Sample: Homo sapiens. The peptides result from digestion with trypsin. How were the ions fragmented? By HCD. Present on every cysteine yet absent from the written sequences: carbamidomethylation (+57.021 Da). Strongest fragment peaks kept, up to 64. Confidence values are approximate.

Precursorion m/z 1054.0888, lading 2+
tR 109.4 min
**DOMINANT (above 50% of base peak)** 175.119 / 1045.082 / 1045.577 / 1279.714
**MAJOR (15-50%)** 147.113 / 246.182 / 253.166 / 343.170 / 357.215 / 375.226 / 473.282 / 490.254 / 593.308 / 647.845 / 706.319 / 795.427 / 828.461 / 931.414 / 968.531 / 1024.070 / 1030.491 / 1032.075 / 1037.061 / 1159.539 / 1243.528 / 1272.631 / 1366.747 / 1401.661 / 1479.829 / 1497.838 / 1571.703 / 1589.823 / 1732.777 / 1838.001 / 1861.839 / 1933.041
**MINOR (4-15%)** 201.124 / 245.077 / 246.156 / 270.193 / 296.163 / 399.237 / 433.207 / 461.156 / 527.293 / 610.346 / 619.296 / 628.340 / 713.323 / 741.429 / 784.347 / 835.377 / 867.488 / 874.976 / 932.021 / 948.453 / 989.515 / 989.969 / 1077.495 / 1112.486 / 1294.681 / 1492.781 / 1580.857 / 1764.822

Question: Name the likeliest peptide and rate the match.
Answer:
* LREQTLSPTITSGLHNIAR, probability 99%

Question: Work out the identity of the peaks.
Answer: [(175.12, "y1"), (246.16, "y2"), (473.28, "y4"), (610.35, "y5"), (867.49, "y8"), (968.53, "y9"), (1279.71, "y12"), (1366.75, "y13"), (1479.83, "y14"), (1580.86, "y15"), (1838.00, "y17"), (270.19, "b2"), (399.24, "b3"), (527.29, "b4"), (628.34, "b5"), (741.43, "b6"), (828.46, "b7"), (1497.84, "b14"), (874.98, "b16++"), (1933.04, "b18"), (593.31, "y5-NH3"), (253.17, "b2-NH3"), (1045.08, "precursor-H2O++"), (1045.58, "precursor-NH3++"), (201.12, "int(LS)")]

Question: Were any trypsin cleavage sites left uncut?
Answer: Missed cleavage count: 1; located after R2.

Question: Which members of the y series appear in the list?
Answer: y1, y2, y4, y5, y8, y9, y12, y13, y14, y15 and y17.

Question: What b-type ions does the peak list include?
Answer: b2, b3, b4, b5, b6, b7, b14, b16 and b18.

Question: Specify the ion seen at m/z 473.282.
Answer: The ion y4 gives the peak at m/z 473.282; it corresponds to the last 4 residues (NIAR), charge 1+.